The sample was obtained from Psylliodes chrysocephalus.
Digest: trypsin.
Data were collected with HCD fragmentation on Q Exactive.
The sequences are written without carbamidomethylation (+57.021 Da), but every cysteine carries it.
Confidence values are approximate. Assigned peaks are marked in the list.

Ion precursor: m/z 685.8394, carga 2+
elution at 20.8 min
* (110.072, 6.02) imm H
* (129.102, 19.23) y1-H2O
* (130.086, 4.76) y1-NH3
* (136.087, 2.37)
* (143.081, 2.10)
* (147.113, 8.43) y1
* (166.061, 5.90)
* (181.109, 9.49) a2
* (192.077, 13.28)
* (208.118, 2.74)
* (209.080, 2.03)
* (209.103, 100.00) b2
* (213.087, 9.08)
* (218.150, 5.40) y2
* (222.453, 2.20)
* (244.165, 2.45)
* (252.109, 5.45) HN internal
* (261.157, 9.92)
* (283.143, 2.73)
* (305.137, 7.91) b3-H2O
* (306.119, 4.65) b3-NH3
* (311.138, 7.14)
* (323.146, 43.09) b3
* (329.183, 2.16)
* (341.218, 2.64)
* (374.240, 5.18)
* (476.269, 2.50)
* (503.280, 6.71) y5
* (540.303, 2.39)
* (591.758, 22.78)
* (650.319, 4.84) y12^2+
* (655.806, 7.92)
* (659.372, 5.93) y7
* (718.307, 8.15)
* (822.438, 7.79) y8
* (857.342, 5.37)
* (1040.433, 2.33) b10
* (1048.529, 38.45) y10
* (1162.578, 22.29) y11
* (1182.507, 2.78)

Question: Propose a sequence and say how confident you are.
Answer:
- AHNPEYGVGDIAK: 99%

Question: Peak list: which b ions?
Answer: b2, b3 and b10.

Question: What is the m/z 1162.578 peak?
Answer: That peak, m/z 1162.578, is y11: the last 11 residues (NPEYGVGDIAK), charge 1+.

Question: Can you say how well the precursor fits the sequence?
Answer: Computed m/z 685.8386, giving +1.2 ppm error.

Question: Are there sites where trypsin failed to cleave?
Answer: None present.